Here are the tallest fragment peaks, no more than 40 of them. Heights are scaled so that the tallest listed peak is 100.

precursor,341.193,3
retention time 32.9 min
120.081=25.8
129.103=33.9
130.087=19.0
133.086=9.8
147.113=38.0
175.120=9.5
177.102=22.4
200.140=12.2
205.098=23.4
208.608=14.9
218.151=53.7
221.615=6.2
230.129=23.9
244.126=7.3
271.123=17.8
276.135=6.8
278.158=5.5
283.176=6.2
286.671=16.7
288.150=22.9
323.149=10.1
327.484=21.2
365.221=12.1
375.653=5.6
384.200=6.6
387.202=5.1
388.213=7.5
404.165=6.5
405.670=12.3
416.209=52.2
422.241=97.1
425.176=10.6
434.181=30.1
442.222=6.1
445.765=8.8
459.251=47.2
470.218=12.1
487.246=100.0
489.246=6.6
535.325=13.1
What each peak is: y1 (147.113), y2 (218.151), y3 (365.221), y4 (422.241), y5 (535.325), y8 2+ (445.765), b2 (288.150), b3 (416.209), b3 2+ (208.608), b4 (487.246), b4 2+ (244.126), y1-H2O (129.103), y1-NH3 (130.087), y2-H2O (200.140), b2-NH3 (271.123), b4-NH3 (470.218), a3 (388.213), a4 (459.251), int. GF-CO (177.102), int. GF (205.098), int. GFA (276.135), Imm-F (120.081)
Hits:
* MRQALGFAK	near certain, 99%
Chemical formula: C45H76N14O11S; Backbone bonds with an ion: 8 of 8; Source protein: Transmembrane protein 44 (TMEM44, Q2T9K0); Organism: Homo sapiens; Precursor neutral mass: 1020.557 Da; Order not shown by the fragments: none

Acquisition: The sample was taken from Homo sapiens. Proteins were digested with trypsin. Spectra were acquired by HCD fragmentation.